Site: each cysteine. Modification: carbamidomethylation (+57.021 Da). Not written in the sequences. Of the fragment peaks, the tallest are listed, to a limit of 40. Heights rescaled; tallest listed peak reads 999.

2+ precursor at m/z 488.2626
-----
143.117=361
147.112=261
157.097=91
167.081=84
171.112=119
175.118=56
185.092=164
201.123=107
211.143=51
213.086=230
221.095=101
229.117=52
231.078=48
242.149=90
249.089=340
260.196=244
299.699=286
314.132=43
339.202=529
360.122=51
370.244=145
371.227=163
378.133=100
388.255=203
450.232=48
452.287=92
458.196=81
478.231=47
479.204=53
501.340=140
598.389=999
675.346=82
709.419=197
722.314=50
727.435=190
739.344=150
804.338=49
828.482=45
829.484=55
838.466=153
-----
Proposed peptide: M[Oxidation]TEPIQIK
Confidence in the match: high, 99%
PTMs: oxidation on M1
Elemental formula: C42H74N10O14S
Theoretical neutral mass: 974.5107 Da
Error: -0.0 ppm
Matched intensity: 71%
Peak assignments:
-----
143.117=361 [n/a]
147.112=261 [y1]
157.097=91 [n/a]
167.081=84 [n/a]
171.112=119 [n/a]
175.118=56 [n/a]
185.092=164 [b2-CH4SO]
201.123=107 [n/a]
211.143=51 [int PI]
213.086=230 [n/a]
221.095=101 [a2]
229.117=52 [n/a]
231.078=48 [b2-H2O]
242.149=90 [int IQ]
249.089=340 [b2]
260.196=244 [y2]
299.699=286 [y5^2]
314.132=43 [b3-CH4SO]
339.202=529 [int PIQ]
360.122=51 [b3-H2O]
370.244=145 [y3-H2O]
371.227=163 [y3-NH3]
378.133=100 [b3]
388.255=203 [y3]
450.232=48 [n/a]
452.287=92 [int PIQI]
458.196=81 [n/a]
478.231=47 [n/a]
479.204=53 [n/a]
501.340=140 [y4]
598.389=999 [y5]
675.346=82 [n/a]
709.419=197 [y6-H2O]
722.314=50 [n/a]
727.435=190 [y6]
739.344=150 [n/a]
804.338=49 [n/a]
828.482=45 [y7]
829.484=55 [n/a]
838.466=153 [n/a]
-----

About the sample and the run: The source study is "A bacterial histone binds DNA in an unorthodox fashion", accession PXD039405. Protease used: trypsin. Method used for fragmentation: HCD.